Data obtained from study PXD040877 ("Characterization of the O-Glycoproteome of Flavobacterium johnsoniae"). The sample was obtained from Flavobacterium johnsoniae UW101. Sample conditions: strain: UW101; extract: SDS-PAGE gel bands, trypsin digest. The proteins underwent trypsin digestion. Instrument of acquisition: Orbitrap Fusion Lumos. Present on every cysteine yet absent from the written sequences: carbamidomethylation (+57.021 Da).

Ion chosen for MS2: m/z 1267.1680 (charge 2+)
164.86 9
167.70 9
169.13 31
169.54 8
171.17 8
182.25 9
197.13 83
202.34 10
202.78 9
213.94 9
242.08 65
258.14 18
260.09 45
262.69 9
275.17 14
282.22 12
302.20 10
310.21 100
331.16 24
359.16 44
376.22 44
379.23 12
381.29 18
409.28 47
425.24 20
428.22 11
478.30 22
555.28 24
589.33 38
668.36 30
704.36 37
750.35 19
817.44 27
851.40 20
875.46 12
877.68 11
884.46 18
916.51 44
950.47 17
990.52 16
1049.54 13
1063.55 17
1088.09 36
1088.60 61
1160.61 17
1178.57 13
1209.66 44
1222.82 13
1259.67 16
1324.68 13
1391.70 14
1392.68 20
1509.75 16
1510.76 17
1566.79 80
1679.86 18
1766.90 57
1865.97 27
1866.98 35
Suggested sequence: DSGVPVIVSIGGQN[+0.9840]GHVVLDNVTQK
Confidence: 98%
Next best: nothing close
Mass error: +1.2 ppm; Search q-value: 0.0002; Protein match: Chitinase ChiA (chiA, A5FB63); Residues: 1216-1240; Taxon: Flavobacterium johnsoniae; Neutral mass: 2532.321 Da; Order not fixed by the main ion series: D1-G3, P5-V6, G12-Q13, G15-V17, N21-V22, Q24-K25
Ion assignments: 310.21 [internal PVI] | 197.13 [internal VP] | 1566.79 [y15] | 242.08 [b3-H2O] | 1088.60 [y21++ isotope] | 1766.90 [y17] | 409.28 [internal VPVI] | 260.09 [b3] | 359.16 [b4] | 916.51 [y8] | 1209.66 [b13] | 376.22 [y3] | 589.33 [y5] | 704.36 [y6] | 1088.09 [y21++] | 1866.98 [y18 isotope] | 169.13 [internal VP-CO] | 668.36 [b7] | 1865.97 [y18] | 817.44 [y7] | 555.28 [b6] | 331.16 [a4] | 258.14 [y2-NH3] | 1679.86 [y16] | 1510.76 [y14 isotope] | 1509.75 [y14] | 275.17 [y2] | 1324.68 [b14]